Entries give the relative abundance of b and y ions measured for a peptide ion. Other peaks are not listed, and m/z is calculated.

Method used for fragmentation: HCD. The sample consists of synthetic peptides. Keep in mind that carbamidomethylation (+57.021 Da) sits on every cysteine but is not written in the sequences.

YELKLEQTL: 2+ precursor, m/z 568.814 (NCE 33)
```
132.10 Th, 38 y1
233.15 Th, 51 y2
293.11 Th, 100 b2
361.21 Th, 3 y3
388.71 Th, 2 b6^2
406.20 Th, 18 b3
452.74 Th, 3 b7^2
490.25 Th, 1 y4
503.27 Th, 2 b8^2
534.29 Th, 6 b4
603.33 Th, 2 y5
647.38 Th, 16 b5
731.43 Th, 16 y6
776.42 Th, 17 b6
844.51 Th, 27 y7
904.48 Th, 12 b7
973.56 Th, 7 y8
1005.53 Th, 3 b8
```

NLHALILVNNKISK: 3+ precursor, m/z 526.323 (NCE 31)
```
147.11 Th, 36 y1
228.13 Th, 5 b2
234.14 Th, 22 y2
295.19 Th, 5 y5^2
347.23 Th, 13 y3
352.21 Th, 14 y6^2
365.19 Th, 19 b3
401.74 Th, 14 y7^2
436.23 Th, 31 b4
458.28 Th, 8 y8^2
549.31 Th, 71 b5
571.37 Th, 6 y10^2
589.37 Th, 15 y5
606.89 Th, 15 y11^2
662.40 Th, 100 b6
675.42 Th, 50 y12^2
703.41 Th, 94 y6
775.48 Th, 45 b7
802.48 Th, 50 y7
915.56 Th, 29 y8
```

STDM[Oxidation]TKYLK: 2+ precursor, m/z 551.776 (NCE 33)
```
147.11 Th, 100 y1
189.09 Th, 47 b2
260.20 Th, 32 y2
304.11 Th, 23 b3
400.22 Th, 14 y6^2
423.26 Th, 41 y3
451.15 Th, 11 b4
457.74 Th, 37 y7^2
508.26 Th, 34 y8^2
652.40 Th, 36 y5
680.29 Th, 7 b6
799.44 Th, 24 y6
843.36 Th, 30 b7
914.47 Th, 62 y7
956.44 Th, 11 b8
1015.51 Th, 5 y8
```